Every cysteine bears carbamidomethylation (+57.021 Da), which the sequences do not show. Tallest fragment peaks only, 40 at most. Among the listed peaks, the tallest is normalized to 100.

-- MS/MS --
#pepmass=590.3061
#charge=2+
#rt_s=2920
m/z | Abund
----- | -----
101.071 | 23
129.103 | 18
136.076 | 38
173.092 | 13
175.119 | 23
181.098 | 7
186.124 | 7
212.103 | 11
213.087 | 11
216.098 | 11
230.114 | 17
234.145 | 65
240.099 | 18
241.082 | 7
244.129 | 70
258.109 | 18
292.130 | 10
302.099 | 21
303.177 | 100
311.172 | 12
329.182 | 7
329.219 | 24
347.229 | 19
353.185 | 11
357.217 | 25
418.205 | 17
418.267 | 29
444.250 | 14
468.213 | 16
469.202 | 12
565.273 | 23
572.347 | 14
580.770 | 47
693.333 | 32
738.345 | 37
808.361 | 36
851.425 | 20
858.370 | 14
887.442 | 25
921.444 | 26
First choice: LSQISSEM(+15.99)LR
Chance of being right: 90%
Could also be: n/a
Calculated mass: 1178.5965 Da | Explained intensity: 15% | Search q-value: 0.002 | Residues the ladder does not order: L1-Q3, S5-L9
Fragment assignments:
mz,ion
101.071,Q immonium
175.119,y1
311.172,b3-H2O
329.182,b3
418.205,y3-NH3
738.345,y6
851.425,y7
Likely also present: QELDQFDQR (2+, m/z 589.77): b2 258.109, y2 303.177, y4 565.273, y5 693.333, y6 808.361, y7 921.444

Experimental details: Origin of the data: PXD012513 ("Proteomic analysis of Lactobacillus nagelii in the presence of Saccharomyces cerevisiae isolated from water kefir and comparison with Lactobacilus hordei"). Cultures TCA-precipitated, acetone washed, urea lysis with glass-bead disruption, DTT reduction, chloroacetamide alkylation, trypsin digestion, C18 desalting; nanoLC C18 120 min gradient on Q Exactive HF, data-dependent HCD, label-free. Experimental condition: organism: Liquorilactobacillus hordei; strain: TMW 1.1822; material: whole culture cells; treatment: none (single culture); time: 10 hour; medium: water kefir medium. Cleaved with trypsin. How were the spectra acquired? On Q Exactive HF, using HCD.